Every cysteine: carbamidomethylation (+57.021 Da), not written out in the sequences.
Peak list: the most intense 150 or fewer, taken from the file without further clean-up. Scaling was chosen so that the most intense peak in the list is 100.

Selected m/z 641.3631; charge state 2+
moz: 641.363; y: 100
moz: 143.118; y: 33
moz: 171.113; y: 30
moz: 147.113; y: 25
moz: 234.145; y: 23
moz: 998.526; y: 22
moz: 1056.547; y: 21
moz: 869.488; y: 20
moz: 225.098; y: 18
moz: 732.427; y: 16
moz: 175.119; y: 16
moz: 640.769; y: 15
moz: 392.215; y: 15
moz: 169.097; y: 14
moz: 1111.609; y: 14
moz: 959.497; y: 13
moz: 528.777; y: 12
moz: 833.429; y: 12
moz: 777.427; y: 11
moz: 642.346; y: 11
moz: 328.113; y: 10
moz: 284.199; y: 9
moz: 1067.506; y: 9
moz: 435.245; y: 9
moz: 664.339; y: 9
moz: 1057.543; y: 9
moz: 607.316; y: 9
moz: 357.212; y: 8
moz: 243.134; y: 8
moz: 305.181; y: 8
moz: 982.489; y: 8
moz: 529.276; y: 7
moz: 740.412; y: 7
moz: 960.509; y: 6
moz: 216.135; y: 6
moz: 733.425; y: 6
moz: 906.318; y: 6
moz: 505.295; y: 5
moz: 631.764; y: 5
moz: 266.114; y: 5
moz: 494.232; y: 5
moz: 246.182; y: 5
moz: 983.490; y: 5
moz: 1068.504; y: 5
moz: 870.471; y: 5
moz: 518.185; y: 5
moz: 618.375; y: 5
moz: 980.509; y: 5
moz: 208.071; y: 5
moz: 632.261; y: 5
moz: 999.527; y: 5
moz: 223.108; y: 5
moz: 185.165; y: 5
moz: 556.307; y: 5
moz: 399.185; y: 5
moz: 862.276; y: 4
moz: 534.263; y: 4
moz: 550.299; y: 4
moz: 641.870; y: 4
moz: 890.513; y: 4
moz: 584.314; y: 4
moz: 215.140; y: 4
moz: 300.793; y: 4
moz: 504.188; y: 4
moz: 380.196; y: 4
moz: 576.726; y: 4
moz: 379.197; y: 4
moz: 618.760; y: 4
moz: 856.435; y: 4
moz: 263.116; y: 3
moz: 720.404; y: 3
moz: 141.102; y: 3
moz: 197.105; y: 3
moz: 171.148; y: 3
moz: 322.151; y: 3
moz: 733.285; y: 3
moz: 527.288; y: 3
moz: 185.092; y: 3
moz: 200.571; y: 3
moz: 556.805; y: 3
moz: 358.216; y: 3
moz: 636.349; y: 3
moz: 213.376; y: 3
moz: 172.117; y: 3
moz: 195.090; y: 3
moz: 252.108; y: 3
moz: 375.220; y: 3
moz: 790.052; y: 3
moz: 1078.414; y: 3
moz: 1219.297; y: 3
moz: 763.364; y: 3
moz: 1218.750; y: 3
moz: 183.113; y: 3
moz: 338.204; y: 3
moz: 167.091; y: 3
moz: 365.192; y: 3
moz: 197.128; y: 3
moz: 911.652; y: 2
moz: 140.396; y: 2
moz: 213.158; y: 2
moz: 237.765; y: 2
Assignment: AVIEHNLLSASK
Reliability: 99%
Not ruled out: none
Mods: none; Elemental formula: C56H96N16O18; Calculated monoisotopic mass: 1280.7089 Da; Error: +2.2 ppm; Intensity explained: 53%; Cleavages seen: 10 of 11; Taxon: Rattus norvegicus; Residues whose order the peaks leave open: A1-V2
Annotation: a2 = 143.118, y1 = 147.113, b2 = 171.113, b2 iso1 = 172.117, internal VI-CO = 185.165, internal VI = 213.158, internal IE-CO = 215.140, y2-H2O = 216.135, y2 = 234.145, internal IE = 243.134, internal HN = 252.108, b3 = 284.199, y3 = 305.181, internal HNL = 365.192, internal IEH = 380.196, y4 = 392.215, y8²⁺ = 435.245, y5 = 505.295, b5 = 550.299, y10²⁺ = 556.307, y10²⁺ iso1 = 556.805, y6 = 618.375, a6 = 636.349, p²⁺ = 641.363, p²⁺ iso1 = 641.870, b6 = 664.339, y7 = 732.427, y7 iso1 = 733.425, b7 = 777.427, y8 = 869.488, b8 = 890.513, y9-H2O = 980.509, y9 = 998.526, y9 iso1 = 999.527, y10 = 1111.609

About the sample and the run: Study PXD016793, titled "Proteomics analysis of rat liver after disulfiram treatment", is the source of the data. The sample material stems from Rattus norvegicus. Recorded for this sample: strain: Sprague-Dawley; material: liver; treatment: disulfiram; dose: 100 mg/kg body weight; medium: standard diet; time: 12 weeks. Proteolytic enzyme: trypsin. Fragmentation by HCD; spectra measured on Q Exactive.